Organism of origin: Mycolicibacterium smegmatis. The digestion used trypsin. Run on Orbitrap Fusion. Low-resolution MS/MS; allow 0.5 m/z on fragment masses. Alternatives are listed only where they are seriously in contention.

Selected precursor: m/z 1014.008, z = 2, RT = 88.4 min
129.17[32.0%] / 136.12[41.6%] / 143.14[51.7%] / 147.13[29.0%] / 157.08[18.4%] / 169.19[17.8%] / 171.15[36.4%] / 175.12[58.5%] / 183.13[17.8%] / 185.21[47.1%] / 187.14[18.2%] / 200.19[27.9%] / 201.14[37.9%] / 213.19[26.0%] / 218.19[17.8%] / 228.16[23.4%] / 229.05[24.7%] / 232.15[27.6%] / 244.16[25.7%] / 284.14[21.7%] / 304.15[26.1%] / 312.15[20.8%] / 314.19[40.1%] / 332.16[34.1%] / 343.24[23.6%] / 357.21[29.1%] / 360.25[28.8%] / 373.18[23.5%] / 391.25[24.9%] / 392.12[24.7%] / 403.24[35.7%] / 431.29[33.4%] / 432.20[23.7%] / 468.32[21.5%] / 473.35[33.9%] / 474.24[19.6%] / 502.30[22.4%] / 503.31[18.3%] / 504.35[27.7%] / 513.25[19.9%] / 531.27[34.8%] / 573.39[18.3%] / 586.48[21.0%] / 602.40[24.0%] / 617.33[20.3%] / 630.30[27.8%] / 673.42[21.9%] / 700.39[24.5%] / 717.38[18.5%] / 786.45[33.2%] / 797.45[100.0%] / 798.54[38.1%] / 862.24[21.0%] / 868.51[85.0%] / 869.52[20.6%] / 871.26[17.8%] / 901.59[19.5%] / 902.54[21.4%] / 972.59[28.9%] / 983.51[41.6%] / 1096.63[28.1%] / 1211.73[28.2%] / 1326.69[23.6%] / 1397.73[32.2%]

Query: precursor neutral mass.
The neutral mass is 2026.001 Da, from (m/z − 1.00728) × 2.

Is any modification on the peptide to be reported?
No modification to report.

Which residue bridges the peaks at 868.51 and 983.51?
The residue matching the gap of 115.00 is aspartate (D), residue mass 115.03.

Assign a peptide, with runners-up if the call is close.
AGAPSFVADDLDAPPVLSER
P(correct): 99%

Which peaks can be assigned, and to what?
b2	129.17
y1-18	157.08
y1	175.12
b3-17	183.13
b3	200.19
y2	304.15
y3-18	373.18
y3	391.25
y4	504.35
b6-18	513.25
b6	531.27
a7	602.40
b7	630.30
a8	673.42
y6	700.39
y7	797.45
y7 iso1	798.54
y8	868.51
y8 iso1	869.52
y9	983.51
y10	1096.63
y11	1211.73
y12	1326.69
y13	1397.73

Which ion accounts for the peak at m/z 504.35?
m/z 504.35 is y4: the last 4 residues (LSER), charge 1+.

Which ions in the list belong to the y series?
y1, y2, y3, y4, y6, y7, y8, y9, y10, y11, y12 and y13.

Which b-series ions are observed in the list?
b2, b3, b6 and b7.